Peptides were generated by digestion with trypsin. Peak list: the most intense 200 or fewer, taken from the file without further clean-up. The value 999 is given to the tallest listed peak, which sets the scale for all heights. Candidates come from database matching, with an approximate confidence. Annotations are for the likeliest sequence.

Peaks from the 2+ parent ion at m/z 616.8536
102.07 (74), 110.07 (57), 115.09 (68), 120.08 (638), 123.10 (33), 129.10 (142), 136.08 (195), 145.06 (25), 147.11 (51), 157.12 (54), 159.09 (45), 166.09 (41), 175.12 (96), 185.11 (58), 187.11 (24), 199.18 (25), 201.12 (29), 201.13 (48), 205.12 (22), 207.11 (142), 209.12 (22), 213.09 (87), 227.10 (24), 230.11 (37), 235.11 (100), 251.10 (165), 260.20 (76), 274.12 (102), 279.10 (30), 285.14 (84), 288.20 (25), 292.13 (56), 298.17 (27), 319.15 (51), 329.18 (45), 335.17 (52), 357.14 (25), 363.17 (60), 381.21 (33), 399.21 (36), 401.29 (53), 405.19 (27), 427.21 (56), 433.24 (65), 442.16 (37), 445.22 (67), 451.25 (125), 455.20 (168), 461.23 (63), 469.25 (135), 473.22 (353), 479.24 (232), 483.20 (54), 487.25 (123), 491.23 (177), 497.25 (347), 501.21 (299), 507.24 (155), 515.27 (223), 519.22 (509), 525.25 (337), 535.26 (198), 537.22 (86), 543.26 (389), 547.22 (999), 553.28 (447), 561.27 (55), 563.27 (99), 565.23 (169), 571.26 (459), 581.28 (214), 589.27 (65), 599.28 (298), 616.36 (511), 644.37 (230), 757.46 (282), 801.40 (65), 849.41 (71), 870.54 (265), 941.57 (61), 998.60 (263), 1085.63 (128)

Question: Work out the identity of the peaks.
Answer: y1 +R (175.12); y2 +L (288.20); y3 +L (401.29); y5 +QD (644.37); y6 +I (757.46); y7 +L (870.54); y8 +A (941.57); y9 +G (998.60); y10 +S (1085.63); b2 +FS (235.11); b3 +G (292.13); b4 +A (363.17); b3-H2O (274.12); a2 (207.11); a4 (335.17); int. SGAL (329.18); immonium F (120.08)

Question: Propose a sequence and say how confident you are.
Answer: FSGALIQDLLR, very strong, 99%

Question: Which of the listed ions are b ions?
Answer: b2, b3 and b4.

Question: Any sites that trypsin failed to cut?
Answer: Missed sites: 0.

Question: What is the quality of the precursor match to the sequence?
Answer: With a calculated m/z of 616.8535, the error comes to +0.1 ppm.

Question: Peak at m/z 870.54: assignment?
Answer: You are looking at y7 at m/z 870.54, which corresponds to the last 7 residues (LIQDLLR), charge 1+.